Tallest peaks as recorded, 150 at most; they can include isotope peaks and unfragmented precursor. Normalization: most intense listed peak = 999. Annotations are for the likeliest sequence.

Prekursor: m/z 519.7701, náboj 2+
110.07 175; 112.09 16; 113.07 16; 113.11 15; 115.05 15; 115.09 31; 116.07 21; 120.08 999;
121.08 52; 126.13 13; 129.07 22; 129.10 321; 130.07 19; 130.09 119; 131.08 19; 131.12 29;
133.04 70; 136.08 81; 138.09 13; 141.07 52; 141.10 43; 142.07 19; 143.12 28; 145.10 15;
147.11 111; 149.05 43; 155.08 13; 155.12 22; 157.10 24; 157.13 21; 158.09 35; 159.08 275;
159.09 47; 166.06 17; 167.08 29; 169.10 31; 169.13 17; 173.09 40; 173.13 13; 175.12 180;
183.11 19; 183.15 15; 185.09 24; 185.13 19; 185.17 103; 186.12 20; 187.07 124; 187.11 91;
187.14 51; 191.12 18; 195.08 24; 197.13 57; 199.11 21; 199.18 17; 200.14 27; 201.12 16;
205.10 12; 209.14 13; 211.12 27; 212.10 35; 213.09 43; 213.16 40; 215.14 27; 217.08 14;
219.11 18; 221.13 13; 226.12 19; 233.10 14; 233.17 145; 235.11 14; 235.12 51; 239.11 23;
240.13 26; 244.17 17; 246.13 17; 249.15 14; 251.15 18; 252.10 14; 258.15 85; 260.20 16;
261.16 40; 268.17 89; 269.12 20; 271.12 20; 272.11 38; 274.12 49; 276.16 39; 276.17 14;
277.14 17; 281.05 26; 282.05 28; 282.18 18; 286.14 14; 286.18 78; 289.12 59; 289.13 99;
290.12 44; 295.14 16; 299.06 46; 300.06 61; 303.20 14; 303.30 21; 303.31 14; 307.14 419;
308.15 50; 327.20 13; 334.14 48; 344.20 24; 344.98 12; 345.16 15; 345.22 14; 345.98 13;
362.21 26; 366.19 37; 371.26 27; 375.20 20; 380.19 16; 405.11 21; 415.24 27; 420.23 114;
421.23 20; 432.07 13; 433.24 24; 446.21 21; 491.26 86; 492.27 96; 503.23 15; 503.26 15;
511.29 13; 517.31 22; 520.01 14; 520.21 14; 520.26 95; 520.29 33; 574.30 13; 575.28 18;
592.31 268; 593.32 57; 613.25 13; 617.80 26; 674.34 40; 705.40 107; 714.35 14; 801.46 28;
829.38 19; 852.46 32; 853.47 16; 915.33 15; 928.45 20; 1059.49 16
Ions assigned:
m/z 147.11: y(1)
m/z 307.14: y(2)
m/z 420.23: y(3)
m/z 491.26: y(4)
m/z 592.31: y(5)
m/z 705.40: y(6)
m/z 852.46: y(7)
m/z 187.07: b(2)
m/z 334.14: b(3)
m/z 129.10: y(1)-H2O
m/z 130.09: y(1)-NH3
m/z 289.13: y(2)-H2O
m/z 290.12: y(2)-NH3
m/z 574.30: y(5)-H2O
m/z 344.20: y(6)-H2O++
m/z 159.08: a(2)
m/z 145.10: internal TA-CO
m/z 155.08: internal TA-H2O
m/z 157.13: internal AI-CO
m/z 173.09: internal TA
m/z 185.13: internal AI
m/z 187.14: internal IT-CO
m/z 191.12: internal AF-CO
m/z 197.13: internal IT-H2O
m/z 215.14: internal IT
m/z 219.11: internal AF
m/z 233.17: internal FI-CO
m/z 246.13: internal IC(+57.02)-CO
m/z 261.16: internal FI
m/z 268.17: internal ITA-H2O
m/z 274.12: internal IC(+57.02)
m/z 286.18: internal ITA
m/z 345.16: internal AIC(+57.02)
m/z 362.21: internal FIT
m/z 433.24: internal AFIT
m/z 446.21: internal TAIC(+57.02)
m/z 120.08: Imm-F
m/z 133.04: Imm-C(cam)
m/z 121.08: Imm-F isotope
m/z 308.15: y(2) isotope
m/z 421.23: y(3) isotope
m/z 593.32: y(5) isotope
m/z 853.47: y(7) isotope
Best candidate: DAFITAIC(+57.02)K, probability 0.99
Modified residues: carbamidomethylation on C8 | Molecular formula: C46H75N11O14S | Explained intensity: 57% | Species: Mus musculus | Precursor neutral mass: 1037.526 Da | Residues the ladder does not order: D1-A2

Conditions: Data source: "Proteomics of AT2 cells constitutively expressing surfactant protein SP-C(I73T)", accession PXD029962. Taxonomy: Mus musculus. Digestion: trypsin. Setup: Q Exactive HF, HCD.